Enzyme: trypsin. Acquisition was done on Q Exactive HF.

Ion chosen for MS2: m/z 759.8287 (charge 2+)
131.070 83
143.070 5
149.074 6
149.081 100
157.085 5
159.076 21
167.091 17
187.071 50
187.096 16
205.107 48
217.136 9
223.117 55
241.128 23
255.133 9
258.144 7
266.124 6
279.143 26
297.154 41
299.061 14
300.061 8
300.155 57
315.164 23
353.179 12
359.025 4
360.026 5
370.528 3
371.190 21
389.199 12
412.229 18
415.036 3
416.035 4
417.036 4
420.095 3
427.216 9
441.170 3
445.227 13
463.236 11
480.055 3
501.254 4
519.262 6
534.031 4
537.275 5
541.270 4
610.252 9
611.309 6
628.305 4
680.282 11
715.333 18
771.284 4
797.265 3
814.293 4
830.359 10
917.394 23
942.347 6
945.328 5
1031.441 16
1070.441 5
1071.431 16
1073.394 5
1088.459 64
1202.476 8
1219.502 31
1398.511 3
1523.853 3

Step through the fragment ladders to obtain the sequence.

The neutral mass calculated from the precursor m/z 759.8287 and charge 2+ is 1517.643 Da.

In the y series, reading runs from the C-terminus and begins at water plus a proton (19.018):
y ion 412.229: +393.211 = residues left unassigned
y ion 541.270: +129.041 = E
y ion 628.305: +87.035 = S
y ion 715.333: +87.028 = S
y ion 830.359: +115.026 = D
y ion 917.394: +87.035 = S
y ion 1031.441: +114.047 = N
y ion 1088.459: +57.018 = G
y ion 1219.502: +131.043 = M
The whole peptide (MH+) lies 299.15 above the last y ion, matching maybe L/I + W; order not shown

b series from the N-terminal end, starting value H+ (1.007):
b ion 187.071: +186.064 = maybe W, or A + D, or E + G; order not shown
b ion 300.155: +113.084 = L/I

Partial sequence: {186.064}LMGNSDSSE{393.211}. L = Leu or Ile.

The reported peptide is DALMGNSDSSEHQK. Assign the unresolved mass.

The gap of 186.064 is DA, calculated 186.064.
The gap of 393.211 is HQK, calculated 393.212.
Its calculated mass is 1517.642 Da, and the precursor gives 1517.643.

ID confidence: 0.99
Assignments: y3 +HQK (412.23), y4 +E (541.27), y5 +S (628.31), y6 +S (715.33), y7 +D (830.36), y8 +S (917.39), y9 +N (1031.44), y10 +G (1088.46), y11 +M (1219.50), y11 2+ (610.25), b2 +DA (187.07), b3 +L (300.16), y2-NH3 (258.14), y10-H2O (1070.44), y10-NH3 (1071.43), y11-NH3 (1202.48), a2 (159.08), SSEH internal (441.17)